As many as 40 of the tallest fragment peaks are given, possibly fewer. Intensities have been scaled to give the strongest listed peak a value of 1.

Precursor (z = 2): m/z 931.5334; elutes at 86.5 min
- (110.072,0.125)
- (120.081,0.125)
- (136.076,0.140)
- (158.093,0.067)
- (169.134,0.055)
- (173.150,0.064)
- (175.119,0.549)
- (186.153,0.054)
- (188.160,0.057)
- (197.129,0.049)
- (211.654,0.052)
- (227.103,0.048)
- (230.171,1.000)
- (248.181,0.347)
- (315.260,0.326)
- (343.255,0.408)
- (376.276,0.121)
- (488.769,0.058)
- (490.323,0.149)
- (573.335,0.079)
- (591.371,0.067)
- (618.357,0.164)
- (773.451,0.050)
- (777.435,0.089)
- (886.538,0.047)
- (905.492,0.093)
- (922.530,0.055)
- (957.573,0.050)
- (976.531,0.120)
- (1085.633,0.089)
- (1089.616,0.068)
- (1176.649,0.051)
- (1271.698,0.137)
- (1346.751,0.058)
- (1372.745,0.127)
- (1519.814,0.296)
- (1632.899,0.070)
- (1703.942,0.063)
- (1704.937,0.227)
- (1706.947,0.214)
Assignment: [TMT6plex]-IFTGEQALSLGLIDR
Posterior probability: 0.99
Alternatives: none found
Modified residues: a TMT 6/10/11-plex tag on the N-terminus
Precursor error: +0.6 ppm
Share of listed intensity explained: 68%
Bond coverage: 11 of 14
Observed mass: 1861.052 Da
Order not fixed by the main ion series: G4-E5, L12-D14
Peak labels: 120.08: immonium F; 158.09: y1-NH3; 175.12: y1; 230.17: tag ion; 315.26: a1; 343.26: b1; 490.32: b2; 573.34: y5; 591.37: b3; 773.45: y7; 777.44: b5; 886.54: y8; 905.49: b6; 922.53: precursor-H2O++; 957.57: y9; 976.53: b7; 1085.63: y10; 1089.62: b8; 1176.65: b9; 1271.70: y12; 1346.75: b11; 1372.75: y13; 1519.81: y14

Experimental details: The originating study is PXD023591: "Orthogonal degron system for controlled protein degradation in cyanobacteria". The sample comes from Synechococcus elongatus PCC 7942 = FACHB-805. Sample details: strain: PCC 7942; method: TMT labelling, nanoLC-MS/MS Q Exactive HF-X, HCD DDA; mixed conditions: uninduced, 2 h induced, 4 h induced degron system (3 replicates each). Digestion enzyme: trypsin.